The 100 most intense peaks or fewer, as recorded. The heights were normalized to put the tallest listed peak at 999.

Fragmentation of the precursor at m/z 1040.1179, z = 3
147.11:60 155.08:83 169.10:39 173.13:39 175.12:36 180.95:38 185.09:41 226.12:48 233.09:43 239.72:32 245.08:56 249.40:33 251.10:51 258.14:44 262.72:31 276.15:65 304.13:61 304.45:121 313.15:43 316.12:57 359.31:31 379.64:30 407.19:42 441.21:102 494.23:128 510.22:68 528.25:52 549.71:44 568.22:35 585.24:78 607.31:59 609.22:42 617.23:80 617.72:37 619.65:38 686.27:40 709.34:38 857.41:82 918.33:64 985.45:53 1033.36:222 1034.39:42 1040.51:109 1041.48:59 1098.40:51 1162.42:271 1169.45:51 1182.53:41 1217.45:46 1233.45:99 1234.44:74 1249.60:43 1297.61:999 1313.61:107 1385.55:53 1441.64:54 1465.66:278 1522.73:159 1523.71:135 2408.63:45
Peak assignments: y11+ 1297.61, b10+ 1162.42, b9+ 1033.36, y14+ 1522.73, y4+ 494.23, internal PSQQ 441.21, b11+ 1233.45, internal GP 155.08, y7+ 857.41, b11++ 617.23, b5+ 585.24, y2+ 276.15, b8+ 918.33, y1+ 147.11, y5+ 607.31, internal ADE 316.12, internal DE 245.08, y8+ 985.45, internal YS 251.10, b11-CH4SO+ 1169.45, internal GPA 226.12, y2-H2O+ 258.14, internal PSQ 313.15, internal YS-H2O 233.09, y3+ 407.19, y10-H2O+ 1182.53, internal PS 185.09, internal PA 169.10, b5-NH3+ 568.22
Best hit: NSM(ox)HVDM(ox)ADEAYSIGPAPSQQSYLSMEK
Assignment confidence: 0.99
Competing matches: none found
Mods: oxidation on M3 and oxidation on M7
Precursor error: -1.5 ppm
Backbone bonds with an ion: 14 of 27
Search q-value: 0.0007
Stretches of unproven order: N1-V5, D6-A8, Y12-I14, G15-A17, P18-Q20, S22-Y23

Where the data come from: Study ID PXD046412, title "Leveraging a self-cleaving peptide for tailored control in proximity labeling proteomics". The sample originates from Homo sapiens. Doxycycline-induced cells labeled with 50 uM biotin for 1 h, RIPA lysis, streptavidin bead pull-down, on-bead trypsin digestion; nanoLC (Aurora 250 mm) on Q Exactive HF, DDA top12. Recorded for this sample: material: cells; extract: streptavidin pull-down of biotinylated proteins. Protease used: trypsin. These spectra were measured on Q Exactive HF. Multiply charged fragments may be listed at their singly charged m/z, since the data were charge-deconvoluted.